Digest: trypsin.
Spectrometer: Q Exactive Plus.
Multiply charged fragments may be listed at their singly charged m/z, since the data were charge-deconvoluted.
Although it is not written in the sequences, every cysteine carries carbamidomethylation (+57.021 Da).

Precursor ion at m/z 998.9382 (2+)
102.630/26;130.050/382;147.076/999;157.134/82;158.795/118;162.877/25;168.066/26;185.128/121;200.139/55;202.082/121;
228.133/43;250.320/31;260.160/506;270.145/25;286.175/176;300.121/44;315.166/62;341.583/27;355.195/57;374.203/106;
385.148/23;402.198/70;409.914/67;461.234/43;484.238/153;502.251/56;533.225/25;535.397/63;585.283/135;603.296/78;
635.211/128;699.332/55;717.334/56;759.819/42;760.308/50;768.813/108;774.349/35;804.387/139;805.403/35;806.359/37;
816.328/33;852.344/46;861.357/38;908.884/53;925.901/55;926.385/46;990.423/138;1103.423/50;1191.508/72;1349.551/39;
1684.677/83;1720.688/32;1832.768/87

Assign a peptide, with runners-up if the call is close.
ALTSETNGTDSNGSNSSNIQ - confident, 99%

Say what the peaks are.
147.08 [y1] | 260.16 [y2] | 374.20 [y3] | 461.23 [y4] | 806.36 [y8] | 185.13 [b2] | 286.18 [b3] | 502.25 [b5] | 603.30 [b6] | 717.33 [b7] | 774.35 [b8] | 990.42 [b10] | 1191.51 [b12] | 130.05 [y1-NH3] | 355.20 [b4-H2O] | 484.24 [b5-H2O] | 585.28 [b6-H2O] | 699.33 [b7-H2O] | 1720.69 [b18-NH3] | 1832.77 [b19-H2O] | 157.13 [a2] | 200.14 [int(NI-CO)] | 202.08 [int(SN)] | 228.13 [int(NI)] | 315.17 [int(SNI)] | 402.20 [int(SSNI)]

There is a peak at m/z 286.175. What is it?
m/z 286.175: b3, the first 3 residues (ALT), charge 1+.